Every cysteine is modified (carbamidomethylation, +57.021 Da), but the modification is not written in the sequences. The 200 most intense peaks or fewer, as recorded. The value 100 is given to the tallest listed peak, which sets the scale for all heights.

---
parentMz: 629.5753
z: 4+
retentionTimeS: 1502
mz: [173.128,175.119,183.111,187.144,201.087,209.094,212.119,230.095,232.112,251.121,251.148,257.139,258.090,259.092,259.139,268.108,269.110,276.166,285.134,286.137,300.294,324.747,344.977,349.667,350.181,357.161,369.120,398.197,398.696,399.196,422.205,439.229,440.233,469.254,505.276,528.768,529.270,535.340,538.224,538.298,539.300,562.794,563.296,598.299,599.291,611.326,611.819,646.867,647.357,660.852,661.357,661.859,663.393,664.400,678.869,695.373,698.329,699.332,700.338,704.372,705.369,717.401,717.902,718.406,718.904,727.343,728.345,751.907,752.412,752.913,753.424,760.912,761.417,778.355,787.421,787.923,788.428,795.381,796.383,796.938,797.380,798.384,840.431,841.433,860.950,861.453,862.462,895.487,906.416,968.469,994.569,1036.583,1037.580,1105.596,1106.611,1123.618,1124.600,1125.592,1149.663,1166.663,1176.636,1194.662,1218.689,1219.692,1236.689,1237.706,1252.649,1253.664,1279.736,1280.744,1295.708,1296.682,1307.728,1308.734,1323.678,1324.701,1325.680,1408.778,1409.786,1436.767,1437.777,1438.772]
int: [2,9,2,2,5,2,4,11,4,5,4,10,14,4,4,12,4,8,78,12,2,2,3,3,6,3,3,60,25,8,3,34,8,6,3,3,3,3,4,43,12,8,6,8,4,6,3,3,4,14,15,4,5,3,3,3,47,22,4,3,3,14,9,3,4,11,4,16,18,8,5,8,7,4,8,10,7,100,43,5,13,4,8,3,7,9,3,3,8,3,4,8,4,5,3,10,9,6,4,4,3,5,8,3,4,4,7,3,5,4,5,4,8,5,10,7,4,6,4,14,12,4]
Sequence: FHLAEELQRPVLSAEPCVYTR, probability 99%
Theoretical neutral mass: 2514.2689 Da; Precursor error: +1.3 ppm; Matched intensity: 74%; Cleavages seen: 17 of 20; Order taken from the database: F1-H2, L3-A4, A14-E15
Peak annotations: 175.119 y1, 276.166 y2, 439.229 y3, 538.298 y4, 698.329 y5, 349.667 y5^2, 795.381 y6, 398.197 y6^2, 285.134 b2, 469.254 b4, 598.299 b5, 727.343 b6, 840.431 b7, 968.469 b8, 1124.600 b9, 562.794 b9^2, 611.326 b10^2, 660.852 b11^2, 717.401 b12^2, 760.912 b13^2, 860.950 b15^2, 259.139 y2-NH3, 422.205 y3-NH3, 778.355 y6-NH3, 906.416 y7-H2O, 751.907 b13-H2O^2, 752.412 b13-NH3^2, 787.421 b14-H2O^2, 787.923 b14-NH3^2, 257.139 a2, 201.087 int(AE), 230.095 int(PC-CO), 251.148 int(HL), 258.090 int(PC), 259.092 int(EE), 357.161 int(PCV), 286.137 b2 13C, 398.696 y6^2 13C, 399.196 y6^2 13C2, 440.233 y3 13C, 539.300 y4 13C, 563.296 b9^2 13C, 661.357 b11^2 13C, 661.859 b11^2 13C2, 699.332 y5 13C, 700.338 y5 13C2, 717.902 b12^2 13C, 718.406 b12^2 13C2, 718.904 b12^2 13C3, 728.345 b6 13C, 752.913 b13-NH3^2 13C, 761.417 b13^2 13C, 788.428 b14-NH3^2 13C, 796.383 y6 13C, 797.380 y6 13C2, 798.384 y6 13C3, 841.433 b7 13C, 861.453 b15^2 13C

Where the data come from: Experimental condition: organism: Arabidopsis thaliana; strain: Columbia; material: native 2D gel piece of submerged culture medium; genotype: wild type; medium: B5 liquid medium with 1% sucrose; extract: in-gel Lys-C/trypsin digest. Digestion was done with trypsin. Measured on Q Exactive (HCD).